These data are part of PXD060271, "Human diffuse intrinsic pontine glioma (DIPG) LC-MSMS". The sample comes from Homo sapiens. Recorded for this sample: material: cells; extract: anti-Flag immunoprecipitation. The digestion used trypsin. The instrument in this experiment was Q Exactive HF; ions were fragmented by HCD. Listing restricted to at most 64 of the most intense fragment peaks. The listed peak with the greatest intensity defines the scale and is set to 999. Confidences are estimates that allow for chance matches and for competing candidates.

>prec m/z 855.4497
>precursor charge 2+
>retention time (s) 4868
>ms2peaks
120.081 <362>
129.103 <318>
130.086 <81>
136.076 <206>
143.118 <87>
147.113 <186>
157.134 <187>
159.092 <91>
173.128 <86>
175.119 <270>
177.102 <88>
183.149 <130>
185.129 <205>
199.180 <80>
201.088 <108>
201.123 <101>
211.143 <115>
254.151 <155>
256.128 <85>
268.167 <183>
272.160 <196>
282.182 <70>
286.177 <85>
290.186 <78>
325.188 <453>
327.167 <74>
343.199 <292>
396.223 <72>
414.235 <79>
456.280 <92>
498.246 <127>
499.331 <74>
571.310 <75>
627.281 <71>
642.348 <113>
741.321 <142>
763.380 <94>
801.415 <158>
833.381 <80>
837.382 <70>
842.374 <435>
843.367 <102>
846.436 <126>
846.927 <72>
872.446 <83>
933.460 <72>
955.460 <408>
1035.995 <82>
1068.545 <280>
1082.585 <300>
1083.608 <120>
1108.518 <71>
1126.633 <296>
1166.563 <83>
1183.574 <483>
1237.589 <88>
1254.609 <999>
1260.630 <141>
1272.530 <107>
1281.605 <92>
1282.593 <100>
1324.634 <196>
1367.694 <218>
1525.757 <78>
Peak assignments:
y1 +R 175.119
y3 +H(cam)E 498.246
y4 +E 627.281
y5 +N 741.321
y6 +T 842.374
y7 +L 955.460
y8 +L 1068.545
y9 +D 1183.574
y10 +A 1254.609
y11 +I 1367.694
y13 +SA 1525.757
y13++ 763.380
b2 +AL 185.129
b3 +S 272.160
b4 +A 343.199
b5 +I 456.280
b7 +AD 642.348
b11 1083.608
y9-NH3 1166.563
y10-NH3 1237.589
b3-H2O 254.151
b4-H2O 325.188
a2 157.134
p-H2O++ 846.436
p-NH3++ 846.927
int(LS-CO) 173.128
int(LS) 201.123
Proposed peptide: ALSAIADLLTNEH(cam)ER (50%); ALSAIADLLTNEHE(cam)R (25%); another sequence or form (25%)
Neutral mass: 1708.885 Da